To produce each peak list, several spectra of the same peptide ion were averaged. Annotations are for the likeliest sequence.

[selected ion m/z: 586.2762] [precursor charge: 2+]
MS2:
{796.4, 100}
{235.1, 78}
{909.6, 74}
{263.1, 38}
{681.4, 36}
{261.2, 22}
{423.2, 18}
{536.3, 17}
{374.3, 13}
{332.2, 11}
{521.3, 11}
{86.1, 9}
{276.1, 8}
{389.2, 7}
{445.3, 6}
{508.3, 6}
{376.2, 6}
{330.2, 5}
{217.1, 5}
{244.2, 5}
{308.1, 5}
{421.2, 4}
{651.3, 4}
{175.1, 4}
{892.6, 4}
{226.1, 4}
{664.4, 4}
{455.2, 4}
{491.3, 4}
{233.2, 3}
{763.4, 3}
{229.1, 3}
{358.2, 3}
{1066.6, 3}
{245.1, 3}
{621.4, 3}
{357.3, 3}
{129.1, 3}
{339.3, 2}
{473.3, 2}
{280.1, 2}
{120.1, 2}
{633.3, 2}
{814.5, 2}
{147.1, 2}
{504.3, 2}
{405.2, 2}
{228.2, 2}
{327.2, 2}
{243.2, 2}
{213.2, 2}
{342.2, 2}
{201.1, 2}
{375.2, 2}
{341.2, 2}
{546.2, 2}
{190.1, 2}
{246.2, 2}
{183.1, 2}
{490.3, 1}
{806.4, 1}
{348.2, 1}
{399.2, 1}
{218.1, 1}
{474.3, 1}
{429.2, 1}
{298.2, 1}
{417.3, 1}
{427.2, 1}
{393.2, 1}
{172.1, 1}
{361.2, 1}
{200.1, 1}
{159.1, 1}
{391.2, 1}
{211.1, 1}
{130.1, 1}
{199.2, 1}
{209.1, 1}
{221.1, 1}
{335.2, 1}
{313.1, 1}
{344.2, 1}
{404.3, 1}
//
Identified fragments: 147.1 -> y1, 261.2 -> y2, 374.3 -> y3, 521.3 -> y4, 681.4 -> y5, 796.4 -> y6, 909.6 -> y7, 455.2 -> y7 2+, 263.1 -> b2, 376.2 -> b3, 491.3 -> b4, 651.3 -> b5, 129.1 -> y1-H2O, 244.2 -> y2-NH3, 357.3 -> y3-NH3, 504.3 -> y4-NH3, 664.4 -> y5-NH3, 358.2 -> b3-H2O, 473.3 -> b4-H2O, 633.3 -> b5-H2O, 235.1 -> a2, 86.1 -> L/I immonium, 120.1 -> F immonium, 375.2 -> y3 iso1
Proposed peptide: DFIDC(cam)FLNK
Estimated probability: 99%
Modified residues: carbamidomethylation on C5 | Molecular formula: C53H78N12O16S | Theoretical neutral mass: 1170.5379 Da | Bonds covered: 7 of 8 | Organism: Rattus norvegicus

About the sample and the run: Organism: Rattus norvegicus. Fragmentation type: CID. Fragment tolerance: 0.5 m/z.